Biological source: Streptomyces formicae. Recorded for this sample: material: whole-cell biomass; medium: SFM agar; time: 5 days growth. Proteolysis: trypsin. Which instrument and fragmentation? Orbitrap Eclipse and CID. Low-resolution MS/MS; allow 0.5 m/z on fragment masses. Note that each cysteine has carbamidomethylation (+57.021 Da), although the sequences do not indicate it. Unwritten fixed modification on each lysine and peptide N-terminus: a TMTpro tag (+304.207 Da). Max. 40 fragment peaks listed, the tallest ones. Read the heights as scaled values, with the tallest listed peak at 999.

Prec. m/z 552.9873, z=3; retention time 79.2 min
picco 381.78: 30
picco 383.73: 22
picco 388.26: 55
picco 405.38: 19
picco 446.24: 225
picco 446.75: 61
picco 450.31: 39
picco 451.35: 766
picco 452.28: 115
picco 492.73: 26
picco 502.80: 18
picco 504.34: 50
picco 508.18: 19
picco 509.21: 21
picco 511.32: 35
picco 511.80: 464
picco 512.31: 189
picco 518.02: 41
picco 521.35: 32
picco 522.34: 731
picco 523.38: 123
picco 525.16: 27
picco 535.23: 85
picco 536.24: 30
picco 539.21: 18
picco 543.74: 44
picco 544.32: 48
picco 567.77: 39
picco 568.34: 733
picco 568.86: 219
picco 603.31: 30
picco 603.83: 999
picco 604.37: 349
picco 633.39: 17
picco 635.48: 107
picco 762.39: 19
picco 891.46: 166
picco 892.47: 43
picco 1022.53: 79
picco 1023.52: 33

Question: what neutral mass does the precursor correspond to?
1655.940 Da; that is (m/z − 1.00728) times 3.

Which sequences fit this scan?
SQLEEMLAK 99%

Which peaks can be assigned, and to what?
m/z 451.35: y1
m/z 522.34: y2
m/z 635.48: y3
m/z 383.73: y4++
m/z 633.39: b3
m/z 762.39: b4
m/z 381.78: b4++
m/z 891.46: b5
m/z 446.24: b5++
m/z 1022.53: b6
m/z 511.80: b6++
m/z 568.34: b7++
m/z 603.83: b8++
m/z 452.28: y1 13C
m/z 523.38: y2 13C
m/z 892.47: b5 13C
m/z 1023.52: b6 13C